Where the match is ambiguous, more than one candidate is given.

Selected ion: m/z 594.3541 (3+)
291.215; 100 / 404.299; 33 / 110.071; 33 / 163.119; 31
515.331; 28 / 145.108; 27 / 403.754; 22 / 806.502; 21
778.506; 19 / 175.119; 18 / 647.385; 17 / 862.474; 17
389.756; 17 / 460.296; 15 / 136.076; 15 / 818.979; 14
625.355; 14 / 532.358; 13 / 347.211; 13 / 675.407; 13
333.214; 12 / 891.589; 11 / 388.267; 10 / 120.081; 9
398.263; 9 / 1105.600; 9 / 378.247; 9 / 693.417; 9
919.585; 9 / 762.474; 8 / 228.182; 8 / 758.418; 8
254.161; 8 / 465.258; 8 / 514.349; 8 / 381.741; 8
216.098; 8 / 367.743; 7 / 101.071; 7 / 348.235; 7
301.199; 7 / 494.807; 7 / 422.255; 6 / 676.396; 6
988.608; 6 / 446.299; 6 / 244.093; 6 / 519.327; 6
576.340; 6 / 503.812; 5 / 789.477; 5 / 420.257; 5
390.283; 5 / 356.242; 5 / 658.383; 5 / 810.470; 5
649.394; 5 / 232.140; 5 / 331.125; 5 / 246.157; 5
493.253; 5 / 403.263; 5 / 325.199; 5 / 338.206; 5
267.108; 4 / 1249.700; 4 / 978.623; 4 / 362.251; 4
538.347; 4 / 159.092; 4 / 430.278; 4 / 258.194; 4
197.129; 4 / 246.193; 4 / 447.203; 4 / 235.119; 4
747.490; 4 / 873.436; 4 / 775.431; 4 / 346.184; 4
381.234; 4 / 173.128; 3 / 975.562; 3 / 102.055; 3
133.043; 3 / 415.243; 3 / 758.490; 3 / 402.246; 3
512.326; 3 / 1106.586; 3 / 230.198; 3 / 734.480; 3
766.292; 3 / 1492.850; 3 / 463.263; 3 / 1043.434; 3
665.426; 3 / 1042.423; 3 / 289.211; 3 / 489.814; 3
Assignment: (+144.10)-PRPPTLLSQDQIK(+144.10) (near certain)
Monoisotopic mass: 1780.0451 Da
Error: -2.6 ppm
Share of listed intensity explained: 54%
Bond coverage: 9 of 12
Protein match: Eukaryotic translation initiation factor 3 subunit B (Eif3b, Q8JZQ9)
Position in protein: 695-707
Fragment annotation:
ion	m/z
y1	291.215
y2	404.299
y3-NH3	515.331
whole tag	145.108
b6²⁺	403.754
b6	806.502
a6	778.506
y4	647.385
y6	862.474
b7²⁺	460.296
b10²⁺	625.355
y3	532.358
b5²⁺	347.211
b5-H2O	675.407
a7	891.589
b2	398.263
b5	693.417
b7	919.585
y5-NH3	758.418
int RP	254.161
y3-H2O	514.349
int SQ	216.098
immonium Q	101.071
b8-H2O²⁺	494.807
b5-NH3	676.396
b8-H2O	988.608
int QD	244.093
b8²⁺	503.812
b6-NH3	789.477
int SQD	331.125
b5-H2O²⁺	338.206
b10	1249.700
b2-NH3	381.234
y7	975.562
a5	665.426

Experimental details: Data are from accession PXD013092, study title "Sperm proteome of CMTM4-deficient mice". The sample under study is from Mus musculus. Enzyme: trypsin. Recorded on Q Exactive.